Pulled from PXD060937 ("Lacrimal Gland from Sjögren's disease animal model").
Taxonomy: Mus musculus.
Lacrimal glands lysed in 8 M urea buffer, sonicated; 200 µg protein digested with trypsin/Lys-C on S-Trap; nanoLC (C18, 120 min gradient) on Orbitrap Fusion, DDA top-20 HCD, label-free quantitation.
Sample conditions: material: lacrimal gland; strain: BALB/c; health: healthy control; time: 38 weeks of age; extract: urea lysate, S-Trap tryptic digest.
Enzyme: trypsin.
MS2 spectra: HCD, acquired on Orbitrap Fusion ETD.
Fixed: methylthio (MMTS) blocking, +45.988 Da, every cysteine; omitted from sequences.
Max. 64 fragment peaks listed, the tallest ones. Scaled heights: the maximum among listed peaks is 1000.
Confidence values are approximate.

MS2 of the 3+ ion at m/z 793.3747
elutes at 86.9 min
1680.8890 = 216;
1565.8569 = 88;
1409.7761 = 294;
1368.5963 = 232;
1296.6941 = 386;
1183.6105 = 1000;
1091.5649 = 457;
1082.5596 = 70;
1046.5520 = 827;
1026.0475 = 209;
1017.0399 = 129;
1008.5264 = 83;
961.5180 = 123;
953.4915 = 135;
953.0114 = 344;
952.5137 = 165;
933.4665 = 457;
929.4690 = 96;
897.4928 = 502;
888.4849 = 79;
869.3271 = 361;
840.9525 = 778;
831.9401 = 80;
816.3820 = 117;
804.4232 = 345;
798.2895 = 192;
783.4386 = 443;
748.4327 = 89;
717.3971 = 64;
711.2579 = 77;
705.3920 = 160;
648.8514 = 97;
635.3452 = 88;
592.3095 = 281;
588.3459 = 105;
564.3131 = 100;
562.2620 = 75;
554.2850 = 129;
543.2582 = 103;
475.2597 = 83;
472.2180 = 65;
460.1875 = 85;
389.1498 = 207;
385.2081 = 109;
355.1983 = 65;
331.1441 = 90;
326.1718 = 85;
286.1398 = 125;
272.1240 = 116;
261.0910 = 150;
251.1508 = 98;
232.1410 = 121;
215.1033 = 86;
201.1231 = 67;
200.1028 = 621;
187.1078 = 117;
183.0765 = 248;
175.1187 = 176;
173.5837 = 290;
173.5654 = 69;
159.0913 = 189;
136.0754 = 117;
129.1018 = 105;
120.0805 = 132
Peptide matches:
- DVAWAPSIGLPTSTIASCSQDGR (confidence 0.90)
PTMs: only the fixed ones
Calculated monoisotopic mass: 2377.1042 Da
Precursor mass error: -0.8 ppm
Intensity explained: 15%
Backbone bonds with an ion: 11 of 22
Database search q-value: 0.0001
Source protein: Protein SEC13 homolog (Sec13, Q9D1M0)
Protein positions: 217-239
Neutral mass: 2377.102 Da
Fragment annotation: 175.1187 [y1+], 232.1410 [y2+], 562.2620 [y5+], 711.2579 [y6+], 798.2895 [y7+], 869.3271 [y8+], 1368.5963 [y13+], 215.1033 [b2+], 286.1398 [b3+], 472.2180 [b4+], 543.2582 [b5+], 187.1078 [a2+], 159.0913 [immonium W]